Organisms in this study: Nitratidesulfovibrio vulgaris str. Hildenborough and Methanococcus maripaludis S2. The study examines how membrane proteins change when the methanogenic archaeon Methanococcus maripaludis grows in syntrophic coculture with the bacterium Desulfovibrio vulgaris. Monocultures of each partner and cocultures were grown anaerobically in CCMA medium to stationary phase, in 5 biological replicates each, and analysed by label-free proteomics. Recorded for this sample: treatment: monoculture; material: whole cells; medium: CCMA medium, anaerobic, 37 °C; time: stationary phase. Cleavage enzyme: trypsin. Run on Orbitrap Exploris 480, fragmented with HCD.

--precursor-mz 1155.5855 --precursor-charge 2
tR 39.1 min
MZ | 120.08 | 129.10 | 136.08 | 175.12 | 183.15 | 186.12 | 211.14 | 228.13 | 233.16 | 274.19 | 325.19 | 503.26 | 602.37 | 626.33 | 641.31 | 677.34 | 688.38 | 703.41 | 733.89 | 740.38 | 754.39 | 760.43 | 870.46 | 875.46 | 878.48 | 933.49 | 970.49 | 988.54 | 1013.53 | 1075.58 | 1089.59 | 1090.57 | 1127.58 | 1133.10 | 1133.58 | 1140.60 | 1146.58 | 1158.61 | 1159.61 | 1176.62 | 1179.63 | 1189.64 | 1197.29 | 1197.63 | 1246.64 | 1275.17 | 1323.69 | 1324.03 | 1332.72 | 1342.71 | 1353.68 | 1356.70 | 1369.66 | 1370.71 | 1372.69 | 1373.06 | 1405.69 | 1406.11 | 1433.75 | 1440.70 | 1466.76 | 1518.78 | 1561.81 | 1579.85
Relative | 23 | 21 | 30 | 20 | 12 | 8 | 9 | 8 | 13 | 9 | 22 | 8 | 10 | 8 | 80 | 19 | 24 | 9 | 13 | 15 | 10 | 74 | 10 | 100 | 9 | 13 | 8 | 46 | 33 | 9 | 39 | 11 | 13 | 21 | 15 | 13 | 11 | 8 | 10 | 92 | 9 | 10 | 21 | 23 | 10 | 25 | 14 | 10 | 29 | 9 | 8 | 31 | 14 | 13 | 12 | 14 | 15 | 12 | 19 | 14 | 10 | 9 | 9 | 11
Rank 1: LLTEVENAANEISWVPEHMK 0.60
Ions assigned:
m/z 641.31: y5
m/z 129.10: y1-H2O
m/z 740.38: y6
m/z 1440.70: y12
m/z 1369.66: y11
m/z 1146.58: p-H2O^2+
m/z 870.46: b8